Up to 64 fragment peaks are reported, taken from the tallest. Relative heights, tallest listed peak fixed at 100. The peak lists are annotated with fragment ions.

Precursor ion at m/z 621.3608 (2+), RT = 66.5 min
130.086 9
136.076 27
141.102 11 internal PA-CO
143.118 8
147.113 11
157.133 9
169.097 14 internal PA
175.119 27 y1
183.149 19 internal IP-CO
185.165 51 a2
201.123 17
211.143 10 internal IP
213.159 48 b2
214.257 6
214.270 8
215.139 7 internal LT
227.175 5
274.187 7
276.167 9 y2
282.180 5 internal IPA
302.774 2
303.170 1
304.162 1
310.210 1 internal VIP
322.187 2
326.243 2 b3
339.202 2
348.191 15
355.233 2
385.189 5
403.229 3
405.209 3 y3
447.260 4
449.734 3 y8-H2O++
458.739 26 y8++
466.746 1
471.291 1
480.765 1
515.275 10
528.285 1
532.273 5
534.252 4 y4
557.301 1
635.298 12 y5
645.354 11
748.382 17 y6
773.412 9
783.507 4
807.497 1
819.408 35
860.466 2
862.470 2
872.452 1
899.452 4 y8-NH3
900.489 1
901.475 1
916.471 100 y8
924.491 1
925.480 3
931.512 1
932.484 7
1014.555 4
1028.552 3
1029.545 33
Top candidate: LVIPALTEETR
Est. probability: 0.99
Close rivals: none found
Mods: none
Formula: C55H96N14O18
Error: +3.5 ppm
Backbone bonds with an ion: 8 of 10
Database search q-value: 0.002
Order not shown by the fragments: L1-V2, P4-A5

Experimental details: The proteins were cleaved with trypsin. Tandem mass spectra were obtained on Q Exactive.